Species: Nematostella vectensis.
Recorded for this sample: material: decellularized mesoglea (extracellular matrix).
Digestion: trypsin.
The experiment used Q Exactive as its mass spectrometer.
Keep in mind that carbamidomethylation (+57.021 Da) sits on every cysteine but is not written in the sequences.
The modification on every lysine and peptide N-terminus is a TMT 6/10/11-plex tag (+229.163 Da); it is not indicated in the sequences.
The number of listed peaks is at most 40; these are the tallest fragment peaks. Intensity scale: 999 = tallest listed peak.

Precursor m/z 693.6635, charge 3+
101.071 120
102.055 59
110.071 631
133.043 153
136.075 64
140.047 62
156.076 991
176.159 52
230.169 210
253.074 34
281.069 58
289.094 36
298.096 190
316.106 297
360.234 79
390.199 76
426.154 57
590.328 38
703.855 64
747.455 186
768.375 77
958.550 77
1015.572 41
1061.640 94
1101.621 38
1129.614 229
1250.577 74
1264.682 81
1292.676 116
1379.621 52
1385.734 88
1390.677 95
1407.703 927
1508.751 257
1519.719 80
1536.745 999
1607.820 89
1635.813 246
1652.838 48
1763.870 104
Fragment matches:
156.076: y1 +H
316.106: y2 +C
390.199: b1 +C
747.455: b2 +K
958.550: b4 +PN
1015.572: b5 +G
1129.614: b6 +N
1292.676: b7 +Y
1407.703: b8 +D
1536.745: b9 +E
1635.813: b10 +V
1763.870: b11 +Q
298.096: y2-18
426.154: y3-18
1390.677: b8-17
1519.719: b9-17
1101.621: a6
1264.682: a7
1508.751: a9
1607.820: a10
289.094: int(QC)
101.071: Q immonium
102.055: E immonium
110.071: H immonium
133.043: C(cam) immonium
136.075: Y immonium
230.169: whole tag
Best match: CKPNGNYDEVQCH
Confidence: 99%
Modifications: only the fixed ones; Molecular formula: C81[13C]8H137N23[15N]2O28S2; Backbone bonds with an ion: 11 of 12; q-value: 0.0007; From protein: Thyroglobulin type-1 domain-containing protein (NEMVEDRAFT_v1g113598, A7SCV6); Protein positions: 8-20; Species: Nematostella vectensis; Specificity: one end was not made by the enzyme